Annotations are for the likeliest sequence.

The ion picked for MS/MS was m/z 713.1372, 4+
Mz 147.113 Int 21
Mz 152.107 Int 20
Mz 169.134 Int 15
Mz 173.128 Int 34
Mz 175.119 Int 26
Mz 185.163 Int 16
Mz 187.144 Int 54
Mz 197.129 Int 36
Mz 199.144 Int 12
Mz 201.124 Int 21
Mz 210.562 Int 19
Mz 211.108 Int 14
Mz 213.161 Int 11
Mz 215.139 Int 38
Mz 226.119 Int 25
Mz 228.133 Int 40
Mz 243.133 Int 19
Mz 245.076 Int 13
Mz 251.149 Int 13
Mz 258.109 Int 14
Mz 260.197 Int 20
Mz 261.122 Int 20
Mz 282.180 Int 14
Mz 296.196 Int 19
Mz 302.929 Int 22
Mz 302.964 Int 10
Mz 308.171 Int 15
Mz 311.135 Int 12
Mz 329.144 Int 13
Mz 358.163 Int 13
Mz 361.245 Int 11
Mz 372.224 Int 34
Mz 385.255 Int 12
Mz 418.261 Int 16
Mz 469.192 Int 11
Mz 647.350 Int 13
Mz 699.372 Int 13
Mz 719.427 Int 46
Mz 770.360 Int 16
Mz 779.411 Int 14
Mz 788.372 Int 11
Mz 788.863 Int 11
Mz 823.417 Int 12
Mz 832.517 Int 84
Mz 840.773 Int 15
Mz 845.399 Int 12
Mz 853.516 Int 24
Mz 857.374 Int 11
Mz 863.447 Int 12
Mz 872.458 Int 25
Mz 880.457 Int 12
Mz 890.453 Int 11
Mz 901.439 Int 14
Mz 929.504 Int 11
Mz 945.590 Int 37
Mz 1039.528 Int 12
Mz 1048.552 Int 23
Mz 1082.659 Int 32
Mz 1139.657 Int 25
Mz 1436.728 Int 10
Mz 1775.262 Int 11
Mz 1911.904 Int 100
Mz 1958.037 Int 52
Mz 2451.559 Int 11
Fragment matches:
- y1 +K, 147.113
- y2 +L, 260.197
- y3 +T, 361.245
- y4 +G, 418.261
- y7 +STL, 719.427
- y8 +L, 832.517
- y9 +I, 945.590
- y10 +H, 1082.659
- y11 +G, 1139.657
- y17^2, 872.458
- y19 +TL, 1958.037
- b2 +LT, 215.139
- y4-NH3^2, 201.124
- y17-H2O^2, 863.447
- y20-NH3^2, 1039.528
- b2-H2O, 197.129
- b3-H2O, 296.196
- a2, 187.144
- internal VQ, 228.133
- internal ED, 245.076
- internal IH, 251.149
- internal QE, 258.109
- internal GHI, 308.171
- internal QEA-H2O, 311.135
- internal QEA, 329.144
First choice: LTVQEAIHTLSSSEDVGHILSTLGTLK
Reliability: 90%
Other candidates: none
Mods: none; Elemental formula: C124H209N33O43; Calculated mass: 2848.5182 Da; Intensity explained: 49%; Protein match: Telomere length regulation protein TEL2 homolog (Telo2, A0A9J7GCU1); Protein's organism: Cricetulus griseus; Neutral mass: 2848.520 Da; Order not shown by the fragments: L1-T2, V3-H8, T9-L10, S11-V16, S21-L23

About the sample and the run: Species of origin: Cricetulus griseus. Conditions of this sample: strain: CHO cells; material: cells; extract: membrane fraction. Digested with trypsin. The spectra were recorded on Q Exactive HF. Fragment peaks have been charge-reduced to 1+ wherever their charge could be determined.